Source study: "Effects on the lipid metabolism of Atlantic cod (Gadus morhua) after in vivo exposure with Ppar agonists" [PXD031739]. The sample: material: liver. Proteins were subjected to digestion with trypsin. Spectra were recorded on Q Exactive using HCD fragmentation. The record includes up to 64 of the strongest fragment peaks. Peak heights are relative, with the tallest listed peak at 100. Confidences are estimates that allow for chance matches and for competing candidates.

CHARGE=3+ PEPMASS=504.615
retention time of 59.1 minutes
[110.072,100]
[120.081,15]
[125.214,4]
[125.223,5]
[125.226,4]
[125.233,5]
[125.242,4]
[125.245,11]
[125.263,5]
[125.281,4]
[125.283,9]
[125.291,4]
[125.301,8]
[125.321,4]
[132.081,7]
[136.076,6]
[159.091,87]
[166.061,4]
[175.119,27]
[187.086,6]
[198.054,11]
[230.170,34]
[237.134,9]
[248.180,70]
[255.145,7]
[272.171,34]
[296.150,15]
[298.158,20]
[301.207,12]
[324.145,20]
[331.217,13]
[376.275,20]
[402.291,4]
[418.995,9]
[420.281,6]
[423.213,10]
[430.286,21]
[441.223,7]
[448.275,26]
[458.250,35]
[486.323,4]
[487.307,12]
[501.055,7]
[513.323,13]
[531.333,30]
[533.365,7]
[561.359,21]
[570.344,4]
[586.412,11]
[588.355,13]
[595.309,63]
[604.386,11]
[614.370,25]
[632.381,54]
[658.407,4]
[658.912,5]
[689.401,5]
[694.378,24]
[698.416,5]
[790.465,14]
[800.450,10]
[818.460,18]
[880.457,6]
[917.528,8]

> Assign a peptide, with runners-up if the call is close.
(+229.16)-TVTTWVHWPR
Confidence: confident
Runners-up: none in contention

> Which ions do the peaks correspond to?
110.072  H immonium
159.091  W immonium
595.309  y4
632.381  b4
458.250  y3
230.170  cleaved tag
272.171  y2
531.333  b3
175.119  y1
614.370  b4-H2O
694.378  y5
430.286  b2
324.145  int(HW)
298.158  y4++
818.460  b5
296.150  int(HW-CO)
790.465  a5
331.217  b1
513.323  b3-H2O
604.386  a4
800.450  b5-H2O
423.213  int(WVH)
237.134  int(VH)
917.528  b6
441.223  y3-NH3
255.145  y2-NH3
880.457  y6
402.291  a2

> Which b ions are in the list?
b1, b2, b3, b4, b5 and b6.

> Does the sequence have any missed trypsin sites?
None were missed.